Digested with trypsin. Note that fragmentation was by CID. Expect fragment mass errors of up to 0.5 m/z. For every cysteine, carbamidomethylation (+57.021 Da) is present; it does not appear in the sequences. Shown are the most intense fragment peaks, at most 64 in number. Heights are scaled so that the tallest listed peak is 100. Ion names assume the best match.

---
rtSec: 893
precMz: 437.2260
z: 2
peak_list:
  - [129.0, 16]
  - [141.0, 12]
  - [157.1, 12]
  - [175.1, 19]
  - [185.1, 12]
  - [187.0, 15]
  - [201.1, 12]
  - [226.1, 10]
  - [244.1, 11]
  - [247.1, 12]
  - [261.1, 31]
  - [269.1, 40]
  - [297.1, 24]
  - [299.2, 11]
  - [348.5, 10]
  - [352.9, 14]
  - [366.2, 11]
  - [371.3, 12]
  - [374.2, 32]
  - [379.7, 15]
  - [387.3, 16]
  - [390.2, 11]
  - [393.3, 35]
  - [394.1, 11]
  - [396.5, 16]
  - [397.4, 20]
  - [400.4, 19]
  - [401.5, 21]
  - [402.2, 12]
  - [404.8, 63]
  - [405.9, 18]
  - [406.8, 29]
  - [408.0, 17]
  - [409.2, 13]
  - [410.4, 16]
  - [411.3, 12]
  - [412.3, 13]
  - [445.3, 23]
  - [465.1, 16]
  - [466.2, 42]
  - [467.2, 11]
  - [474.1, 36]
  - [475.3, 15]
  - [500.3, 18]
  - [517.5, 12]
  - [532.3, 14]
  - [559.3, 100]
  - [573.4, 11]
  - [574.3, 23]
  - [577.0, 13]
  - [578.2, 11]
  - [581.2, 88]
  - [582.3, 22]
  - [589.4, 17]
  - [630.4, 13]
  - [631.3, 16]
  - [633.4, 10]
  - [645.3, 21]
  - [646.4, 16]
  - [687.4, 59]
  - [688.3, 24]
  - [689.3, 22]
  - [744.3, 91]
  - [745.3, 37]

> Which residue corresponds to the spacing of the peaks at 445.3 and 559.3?
Observed difference: 114.0. Matching residue: asparagine (N). Residue mass: 114.0.

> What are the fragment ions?
261.1 [y3+], 374.2 [y4+], 445.3 [y5+], 559.3 [y6+], 630.4 [y7+], 687.4 [y8+], 187.0 [b2+], 244.1 [b3+], 226.1 [b3-H2O+], 297.1 [b4-H2O+], 688.3 [y8+ M+1]

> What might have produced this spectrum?
ADGANALGGK
Conf.: 0.99